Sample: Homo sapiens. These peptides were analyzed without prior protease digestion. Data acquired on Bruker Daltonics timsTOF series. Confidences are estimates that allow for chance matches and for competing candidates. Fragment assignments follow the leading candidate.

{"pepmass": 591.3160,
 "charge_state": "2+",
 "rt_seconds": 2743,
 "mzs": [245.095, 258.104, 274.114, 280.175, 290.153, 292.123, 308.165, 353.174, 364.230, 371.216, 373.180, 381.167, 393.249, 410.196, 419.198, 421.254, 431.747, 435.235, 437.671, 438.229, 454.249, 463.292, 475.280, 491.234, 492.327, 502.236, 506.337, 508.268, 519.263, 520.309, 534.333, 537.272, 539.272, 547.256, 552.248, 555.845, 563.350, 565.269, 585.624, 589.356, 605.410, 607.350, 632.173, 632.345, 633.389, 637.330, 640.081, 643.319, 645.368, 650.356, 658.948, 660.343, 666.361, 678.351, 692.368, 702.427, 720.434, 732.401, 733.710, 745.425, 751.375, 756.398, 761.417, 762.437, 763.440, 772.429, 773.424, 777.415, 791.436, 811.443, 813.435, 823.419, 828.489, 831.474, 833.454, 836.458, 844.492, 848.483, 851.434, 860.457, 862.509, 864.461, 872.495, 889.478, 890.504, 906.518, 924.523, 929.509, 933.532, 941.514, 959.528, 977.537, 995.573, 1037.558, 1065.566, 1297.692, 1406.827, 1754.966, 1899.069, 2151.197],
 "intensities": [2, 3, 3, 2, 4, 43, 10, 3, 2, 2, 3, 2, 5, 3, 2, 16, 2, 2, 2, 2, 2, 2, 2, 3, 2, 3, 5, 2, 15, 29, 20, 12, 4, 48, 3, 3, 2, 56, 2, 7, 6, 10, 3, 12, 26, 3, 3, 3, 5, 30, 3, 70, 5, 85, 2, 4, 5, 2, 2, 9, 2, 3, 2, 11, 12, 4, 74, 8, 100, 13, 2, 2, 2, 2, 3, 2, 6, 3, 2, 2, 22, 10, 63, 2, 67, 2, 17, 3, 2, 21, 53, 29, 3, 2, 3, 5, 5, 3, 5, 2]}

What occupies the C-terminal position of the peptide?
Tryptophan, symbol W.

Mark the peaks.
292.123 -> y2, 811.443 -> y7, 924.523 -> y8, 258.104 -> b2, 565.269 -> b5, 678.351 -> b6, 791.436 -> b7, 890.504 -> b8, 977.537 -> b9, 274.114 -> y2-18, 373.180 -> y3-18, 906.518 -> y8-18, 410.196 -> b4-18, 547.256 -> b5-18, 660.343 -> b6-18, 773.424 -> b7-18, 872.495 -> b8-18, 959.528 -> b9-18, 537.272 -> a5, 650.356 -> a6, 763.440 -> a7, 862.509 -> a8, 308.165 -> internal IGH, 364.230 -> internal HIL, 421.254 -> internal IGHI, 463.292 -> internal HILV

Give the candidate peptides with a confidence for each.
EQIGHILVSW
Reliability: 99%

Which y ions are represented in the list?
y2, y7 and y8.

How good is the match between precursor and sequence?
Expected m/z 591.3193; deviation -5.6 ppm.

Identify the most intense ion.
It is b7 at m/z 791.436: the first 7 residues (EQIGHIL), charge 1+.

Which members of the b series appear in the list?
b2, b5, b6, b7, b8 and b9.